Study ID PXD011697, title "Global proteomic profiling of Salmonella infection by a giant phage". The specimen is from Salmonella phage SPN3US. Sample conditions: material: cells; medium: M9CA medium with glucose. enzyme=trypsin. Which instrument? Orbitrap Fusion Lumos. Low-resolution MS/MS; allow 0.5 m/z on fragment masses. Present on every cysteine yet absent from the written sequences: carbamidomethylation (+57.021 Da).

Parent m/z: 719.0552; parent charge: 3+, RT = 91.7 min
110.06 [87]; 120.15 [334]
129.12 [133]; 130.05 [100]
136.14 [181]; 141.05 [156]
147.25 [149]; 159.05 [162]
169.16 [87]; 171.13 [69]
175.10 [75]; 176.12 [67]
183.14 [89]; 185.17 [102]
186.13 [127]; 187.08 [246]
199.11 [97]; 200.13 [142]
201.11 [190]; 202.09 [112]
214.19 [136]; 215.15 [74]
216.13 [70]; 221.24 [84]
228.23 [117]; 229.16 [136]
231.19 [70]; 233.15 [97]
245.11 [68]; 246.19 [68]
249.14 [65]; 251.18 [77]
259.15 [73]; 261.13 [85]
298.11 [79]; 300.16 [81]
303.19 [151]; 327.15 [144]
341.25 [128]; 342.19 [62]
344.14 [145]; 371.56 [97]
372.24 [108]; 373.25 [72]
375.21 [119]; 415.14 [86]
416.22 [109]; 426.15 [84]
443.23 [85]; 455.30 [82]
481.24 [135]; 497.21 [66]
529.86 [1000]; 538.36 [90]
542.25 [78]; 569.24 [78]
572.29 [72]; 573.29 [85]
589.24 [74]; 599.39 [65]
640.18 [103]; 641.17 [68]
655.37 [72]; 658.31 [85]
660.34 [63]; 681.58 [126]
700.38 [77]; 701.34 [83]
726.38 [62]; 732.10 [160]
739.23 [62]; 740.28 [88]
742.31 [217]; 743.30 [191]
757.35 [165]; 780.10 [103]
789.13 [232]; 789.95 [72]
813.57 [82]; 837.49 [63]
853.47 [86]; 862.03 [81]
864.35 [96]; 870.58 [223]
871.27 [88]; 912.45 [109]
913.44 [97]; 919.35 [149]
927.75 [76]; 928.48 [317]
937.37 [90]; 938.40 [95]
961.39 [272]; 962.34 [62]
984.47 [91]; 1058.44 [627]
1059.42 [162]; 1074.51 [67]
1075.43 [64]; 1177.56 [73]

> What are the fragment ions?
175.10 = y_1 +R | 375.21 = y_3 +LS | 589.24 = y_5 +VD | 864.35 = y_7 +FQ | 961.39 = y_8 +P | 481.24 = y_8^2 | 1058.44 = y_9 +P | 813.57 = y_14^2 | 259.15 = b_3 +NSG | 372.24 = b_4 +L | 443.23 = b_5 +A | 658.31 = b_7 +SQ | 757.35 = b_8 +V | 984.47 = b_10 +IN | 245.11 = y_2-17 | 572.29 = y_5-17 | 426.15 = b_5-17 | 640.18 = b_7-18 | 739.23 = b_8-18 | 1177.56 = b_12-17 | 529.86 = y_9^2 or b_6 | 740.28 = b_8-17 or y_13-18^2 | 120.15 = immonium F | 962.34 = y_8+i | 1059.42 = y_9+i

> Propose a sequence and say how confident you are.
NSGLASQVINIPPFQVDLSR
Confidence: 0.99
Also possible: none

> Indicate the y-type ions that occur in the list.
y1, y3, y5, y7, y8, y9 and y14.

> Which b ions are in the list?
b3, b4, b5, b7, b8 and b10.

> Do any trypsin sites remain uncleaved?
The peptide contains none.

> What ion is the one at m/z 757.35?
Assignment for m/z 757.35: b_8, i.e. the first 8 residues (NSGLASQV), charge 1+.